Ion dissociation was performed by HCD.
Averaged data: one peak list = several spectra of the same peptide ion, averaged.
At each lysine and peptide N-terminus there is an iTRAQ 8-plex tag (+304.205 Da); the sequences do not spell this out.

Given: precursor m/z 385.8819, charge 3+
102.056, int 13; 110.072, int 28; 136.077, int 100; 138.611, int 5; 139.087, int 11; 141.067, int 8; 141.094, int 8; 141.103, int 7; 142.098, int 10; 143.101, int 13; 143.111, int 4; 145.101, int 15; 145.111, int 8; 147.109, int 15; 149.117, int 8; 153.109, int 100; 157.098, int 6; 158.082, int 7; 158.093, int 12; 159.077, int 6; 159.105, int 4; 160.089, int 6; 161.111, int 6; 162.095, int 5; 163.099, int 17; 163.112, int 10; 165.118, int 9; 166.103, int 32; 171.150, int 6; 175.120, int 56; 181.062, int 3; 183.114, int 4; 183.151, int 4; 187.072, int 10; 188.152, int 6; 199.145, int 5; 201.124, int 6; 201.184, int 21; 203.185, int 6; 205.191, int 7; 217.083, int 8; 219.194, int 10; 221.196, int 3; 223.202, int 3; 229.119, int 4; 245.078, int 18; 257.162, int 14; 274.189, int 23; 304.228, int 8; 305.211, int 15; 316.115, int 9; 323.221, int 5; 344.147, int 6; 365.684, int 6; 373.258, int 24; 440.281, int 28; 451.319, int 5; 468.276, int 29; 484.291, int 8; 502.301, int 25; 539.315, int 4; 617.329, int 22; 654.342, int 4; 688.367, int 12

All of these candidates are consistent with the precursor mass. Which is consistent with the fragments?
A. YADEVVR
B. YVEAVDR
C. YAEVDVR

A fits best. b and y ions matched: 9 for A, 3 for B and 6 for C.

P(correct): 0.99
Peak annotations: 175.12 = y1 +R, 274.19 = y2 +V, 373.26 = y3 +V, 502.30 = y4 +E, 617.33 = y5 +D, 688.37 = y6 +A, 468.28 = b1 +Y, 539.32 = b2 +A, 654.34 = b3 +D, 158.09 = y1-NH3, 257.16 = y2-NH3, 484.29 = y4-H2O, 440.28 = a1, 159.08 = internal-AD-CO, 171.15 = internal-VV-CO, 187.07 = internal-AD, 199.15 = internal-VV, 201.12 = internal-EV-CO, 217.08 = internal-DE-CO, 229.12 = internal-EV, 245.08 = internal-DE, 316.12 = internal-ADE, 344.15 = internal-DEV, 102.06 = imm. E, 136.08 = imm. Y, 305.21 = tag ion